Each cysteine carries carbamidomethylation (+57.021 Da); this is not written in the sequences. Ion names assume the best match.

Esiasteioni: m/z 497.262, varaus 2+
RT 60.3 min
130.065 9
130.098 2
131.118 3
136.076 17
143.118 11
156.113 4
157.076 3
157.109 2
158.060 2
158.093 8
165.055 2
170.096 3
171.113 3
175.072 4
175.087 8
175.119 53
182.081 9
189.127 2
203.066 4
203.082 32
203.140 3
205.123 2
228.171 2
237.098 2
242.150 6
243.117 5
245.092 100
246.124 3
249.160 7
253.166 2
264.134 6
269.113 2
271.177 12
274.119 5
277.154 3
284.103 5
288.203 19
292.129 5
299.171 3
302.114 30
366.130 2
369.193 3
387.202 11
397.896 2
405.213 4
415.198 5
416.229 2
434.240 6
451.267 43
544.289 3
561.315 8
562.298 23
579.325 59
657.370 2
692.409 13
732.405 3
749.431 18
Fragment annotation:
- y1 +R, 175.119
- y2 +L, 288.203
- y3 +Y, 451.267
- y4 +Q, 579.325
- y5 +L, 692.409
- y6 +G, 749.431
- b2 +FN(-17.03), 245.092
- b3 +G, 302.114
- b4 +L, 415.198
- y1-H2O, 157.109
- y1-NH3, 158.093
- y2-NH3, 271.177
- y3-NH3, 434.240
- y4-H2O, 561.315
- y4-NH3, 562.298
- y6-NH3, 732.405
- b3-H2O, 284.103
- a3, 274.119
- a4, 387.202
- int. GL-CO, 143.118
- int. GL, 171.113
- int. LQ, 242.150
- int. YL-CO, 249.160
- int. QY-CO, 264.134
- int. YL, 277.154
- int. QY, 292.129
- int. GLQ, 299.171
- int. LQY, 405.213
- immonium Y, 136.076
Peptide call: FN(-17.03)GLQYLR
Reliability: 75%
Observed mass: 992.509 Da

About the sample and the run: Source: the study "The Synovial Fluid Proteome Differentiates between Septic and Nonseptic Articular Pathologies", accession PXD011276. The specimen is from Equus caballus. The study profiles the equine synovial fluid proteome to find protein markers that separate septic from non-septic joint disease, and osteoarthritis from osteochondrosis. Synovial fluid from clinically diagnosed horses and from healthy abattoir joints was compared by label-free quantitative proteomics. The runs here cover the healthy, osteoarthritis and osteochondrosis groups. Conditions of this sample: material: synovial fluid; health: healthy; collection: post mortem, abattoir; extract: ProteoMiner low-abundance protein enrichment, on-bead tryptic digest. Proteins were proteolysed with trypsin. The instrument in this experiment was Q Exactive.